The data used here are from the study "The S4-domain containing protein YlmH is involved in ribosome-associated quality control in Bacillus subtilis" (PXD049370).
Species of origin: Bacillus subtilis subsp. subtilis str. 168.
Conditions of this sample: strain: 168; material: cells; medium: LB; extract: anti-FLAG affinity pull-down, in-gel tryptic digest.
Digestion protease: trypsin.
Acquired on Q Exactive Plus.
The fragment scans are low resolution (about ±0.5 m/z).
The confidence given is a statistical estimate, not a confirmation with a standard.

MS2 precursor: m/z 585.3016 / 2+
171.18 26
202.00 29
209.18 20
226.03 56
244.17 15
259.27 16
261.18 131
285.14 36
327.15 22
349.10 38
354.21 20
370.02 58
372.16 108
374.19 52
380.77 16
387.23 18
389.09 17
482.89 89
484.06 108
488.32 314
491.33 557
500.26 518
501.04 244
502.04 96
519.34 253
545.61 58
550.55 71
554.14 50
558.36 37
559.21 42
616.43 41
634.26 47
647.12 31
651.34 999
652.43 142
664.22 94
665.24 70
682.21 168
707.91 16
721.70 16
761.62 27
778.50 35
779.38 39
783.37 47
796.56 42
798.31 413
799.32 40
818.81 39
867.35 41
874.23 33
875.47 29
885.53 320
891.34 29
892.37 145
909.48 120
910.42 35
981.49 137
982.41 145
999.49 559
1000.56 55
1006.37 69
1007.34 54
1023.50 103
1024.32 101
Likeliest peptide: GINSFYNLNK
Probability: 0.99
Mods: none
Formula: C53H80N14O16
Monoisotopic mass: 1168.5877 Da
Mass error: +0.8 ppm
Bonds covered: 8 of 9
Specificity: one end was not made by the enzyme
Residues whose order the peaks leave open: G1-I2
Peaks accounted for: 171.18: b2+; 244.17: y2-NH3+; 261.18: y2+; 285.14: b3+; 354.21: b4-H2O+; 372.16: b4+; 374.19: y3+; 488.32: y4+; 491.33: y8-H2O++ or a5+; 500.26: y8++; 519.34: b5+; 634.26: y5-NH3+; 651.34: y5+; 652.43: y5+ M+1; 664.22: b6-H2O+; 682.21: b6+; 778.50: b7-H2O+; 779.38: b7-NH3+; 798.31: y6+; 799.32: y6+ M+1; 867.35: y7-H2O+; 885.53: y7+; 892.37: b8-NH3+; 909.48: b8+; 910.42: b8+ M+1; 981.49: y8-H2O+; 982.41: y8-NH3+; 999.49: y8+; 1000.56: y8+ M+1; 1023.50: b9+